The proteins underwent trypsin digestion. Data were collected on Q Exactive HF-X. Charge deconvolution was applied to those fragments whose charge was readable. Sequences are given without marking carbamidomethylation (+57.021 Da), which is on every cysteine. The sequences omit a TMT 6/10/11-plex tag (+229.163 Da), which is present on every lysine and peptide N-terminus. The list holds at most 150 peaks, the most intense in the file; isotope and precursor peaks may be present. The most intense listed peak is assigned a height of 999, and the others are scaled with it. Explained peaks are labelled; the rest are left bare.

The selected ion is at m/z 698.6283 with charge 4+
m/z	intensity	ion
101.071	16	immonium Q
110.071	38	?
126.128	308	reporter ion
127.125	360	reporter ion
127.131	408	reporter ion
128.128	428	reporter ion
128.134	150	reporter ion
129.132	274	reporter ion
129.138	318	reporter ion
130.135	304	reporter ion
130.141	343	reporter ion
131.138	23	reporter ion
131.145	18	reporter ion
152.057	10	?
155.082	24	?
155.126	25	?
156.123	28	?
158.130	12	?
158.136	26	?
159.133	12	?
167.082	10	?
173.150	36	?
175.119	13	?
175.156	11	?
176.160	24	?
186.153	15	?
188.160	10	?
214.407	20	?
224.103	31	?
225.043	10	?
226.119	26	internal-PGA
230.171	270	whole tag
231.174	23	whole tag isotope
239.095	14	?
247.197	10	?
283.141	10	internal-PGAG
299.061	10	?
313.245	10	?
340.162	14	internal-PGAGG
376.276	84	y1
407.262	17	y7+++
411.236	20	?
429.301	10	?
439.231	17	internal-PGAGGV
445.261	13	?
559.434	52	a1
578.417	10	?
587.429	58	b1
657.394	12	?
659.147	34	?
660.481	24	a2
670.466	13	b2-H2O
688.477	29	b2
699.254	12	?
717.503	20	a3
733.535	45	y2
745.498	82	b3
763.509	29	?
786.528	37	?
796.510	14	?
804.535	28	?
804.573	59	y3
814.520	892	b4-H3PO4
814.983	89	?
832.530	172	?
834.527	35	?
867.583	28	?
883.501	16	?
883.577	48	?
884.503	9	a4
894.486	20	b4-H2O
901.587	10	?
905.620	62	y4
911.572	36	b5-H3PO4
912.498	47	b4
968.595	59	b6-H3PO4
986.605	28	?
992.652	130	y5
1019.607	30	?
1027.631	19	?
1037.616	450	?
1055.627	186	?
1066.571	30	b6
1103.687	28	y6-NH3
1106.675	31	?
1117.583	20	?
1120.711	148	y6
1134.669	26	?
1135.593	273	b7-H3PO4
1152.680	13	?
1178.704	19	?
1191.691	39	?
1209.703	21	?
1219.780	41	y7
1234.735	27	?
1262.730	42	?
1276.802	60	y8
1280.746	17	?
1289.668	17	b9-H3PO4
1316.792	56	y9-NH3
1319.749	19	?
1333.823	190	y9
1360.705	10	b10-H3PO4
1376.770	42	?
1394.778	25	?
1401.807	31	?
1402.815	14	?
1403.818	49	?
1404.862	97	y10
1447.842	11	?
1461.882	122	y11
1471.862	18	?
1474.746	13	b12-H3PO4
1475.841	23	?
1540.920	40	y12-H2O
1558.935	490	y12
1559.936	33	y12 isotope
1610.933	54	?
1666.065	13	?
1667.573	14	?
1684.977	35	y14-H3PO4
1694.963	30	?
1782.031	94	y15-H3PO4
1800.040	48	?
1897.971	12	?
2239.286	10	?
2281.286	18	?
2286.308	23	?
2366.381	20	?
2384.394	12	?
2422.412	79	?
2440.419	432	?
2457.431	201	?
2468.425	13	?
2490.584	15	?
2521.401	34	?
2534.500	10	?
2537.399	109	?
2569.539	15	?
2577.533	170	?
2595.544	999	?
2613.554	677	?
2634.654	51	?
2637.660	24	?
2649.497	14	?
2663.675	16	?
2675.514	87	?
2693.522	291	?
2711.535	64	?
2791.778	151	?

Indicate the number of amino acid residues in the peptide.
The peptide has 19 residues.

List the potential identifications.
KTGS(ph)PGS(ph)PGAGGVQSTAKK
Chance of being right: 0.99
Alternatives: -

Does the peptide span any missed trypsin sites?
2 missed: after K1 and K18.

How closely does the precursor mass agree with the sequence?
Since the calculated m/z is 698.6286, the error works out to -0.4 ppm.

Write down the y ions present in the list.
y1, y2, y3, y4, y5, y6, y7, y8, y9, y10, y11 and y12.